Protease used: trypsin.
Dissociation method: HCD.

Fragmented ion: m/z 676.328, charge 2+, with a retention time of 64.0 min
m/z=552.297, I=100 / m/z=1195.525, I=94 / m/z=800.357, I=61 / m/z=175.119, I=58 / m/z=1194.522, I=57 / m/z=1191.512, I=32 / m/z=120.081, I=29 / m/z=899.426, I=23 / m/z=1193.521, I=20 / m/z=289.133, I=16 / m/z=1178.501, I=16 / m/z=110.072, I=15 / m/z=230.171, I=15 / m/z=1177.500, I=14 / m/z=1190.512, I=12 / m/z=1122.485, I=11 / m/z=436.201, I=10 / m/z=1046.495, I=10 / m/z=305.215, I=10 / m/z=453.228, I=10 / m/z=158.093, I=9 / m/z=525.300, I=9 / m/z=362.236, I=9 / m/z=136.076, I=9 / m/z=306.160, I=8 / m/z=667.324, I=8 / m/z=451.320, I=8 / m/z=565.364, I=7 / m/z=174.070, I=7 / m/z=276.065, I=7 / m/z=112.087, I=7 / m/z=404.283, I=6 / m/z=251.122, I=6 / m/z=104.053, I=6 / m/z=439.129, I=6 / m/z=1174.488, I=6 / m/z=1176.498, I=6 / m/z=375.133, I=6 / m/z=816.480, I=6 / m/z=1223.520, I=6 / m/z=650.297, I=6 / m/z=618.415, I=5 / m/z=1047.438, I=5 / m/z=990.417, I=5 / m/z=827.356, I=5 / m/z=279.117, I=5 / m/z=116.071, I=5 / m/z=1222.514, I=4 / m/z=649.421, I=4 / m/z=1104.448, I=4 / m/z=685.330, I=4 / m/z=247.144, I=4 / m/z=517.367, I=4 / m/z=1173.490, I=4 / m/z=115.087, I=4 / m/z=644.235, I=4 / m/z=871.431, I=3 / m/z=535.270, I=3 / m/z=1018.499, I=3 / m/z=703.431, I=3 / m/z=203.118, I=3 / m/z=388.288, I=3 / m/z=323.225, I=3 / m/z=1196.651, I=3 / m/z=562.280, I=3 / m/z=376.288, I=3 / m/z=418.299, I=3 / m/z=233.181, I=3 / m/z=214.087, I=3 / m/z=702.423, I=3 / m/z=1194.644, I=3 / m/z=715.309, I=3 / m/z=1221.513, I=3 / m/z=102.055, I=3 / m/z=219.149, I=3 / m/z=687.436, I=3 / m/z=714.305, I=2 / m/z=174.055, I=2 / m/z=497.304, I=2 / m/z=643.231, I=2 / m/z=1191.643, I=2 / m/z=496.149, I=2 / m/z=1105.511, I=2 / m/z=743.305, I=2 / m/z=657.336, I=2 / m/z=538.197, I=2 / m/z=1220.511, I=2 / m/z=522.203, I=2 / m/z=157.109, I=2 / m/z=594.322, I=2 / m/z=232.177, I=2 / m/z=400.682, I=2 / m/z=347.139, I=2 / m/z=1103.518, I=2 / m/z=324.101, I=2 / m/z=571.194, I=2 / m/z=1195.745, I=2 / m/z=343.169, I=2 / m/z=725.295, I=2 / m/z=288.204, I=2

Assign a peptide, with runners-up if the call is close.
(tmtpro)-GYC(cam)DVFMR
Posterior probability: 99%

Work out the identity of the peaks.
175.119: y1, 306.160: y2, 453.228: y3, 552.297: y4, 667.324: y5, 827.356: y6, 990.417: y7, 362.236: b1, 525.300: b2, 685.330: b3, 800.357: b4, 899.426: b5, 1046.495: b6, 157.109: y1-H2O, 158.093: y1-NH3, 289.133: y2-NH3, 436.201: y3-NH3, 535.270: y4-NH3, 650.297: y5-NH3, 497.304: a2, 657.336: a3, 871.431: a5, 1018.499: a6, 219.149: int. VF-CO, 247.144: int. VF, 251.122: int. FM-CO, 276.065: int. C(cam)D, 279.117: int. FM, 324.101: int. YC(cam), 375.133: int. C(cam)DV, 439.129: int. YC(cam)D, 522.203: int. C(cam)DVF, 538.197: int. YC(cam)DV, 104.053: Imm-M, 112.087: Imm-R-NH3, 120.081: Imm-F, 136.076: Imm-Y, 305.215: tag ion

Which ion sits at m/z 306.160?
Peak at m/z 306.160, assigned y2: the last 2 residues (MR), charge 1+.

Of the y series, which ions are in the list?
y1, y2, y3, y4, y5, y6 and y7.

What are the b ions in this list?
b1, b2, b3, b4, b5 and b6.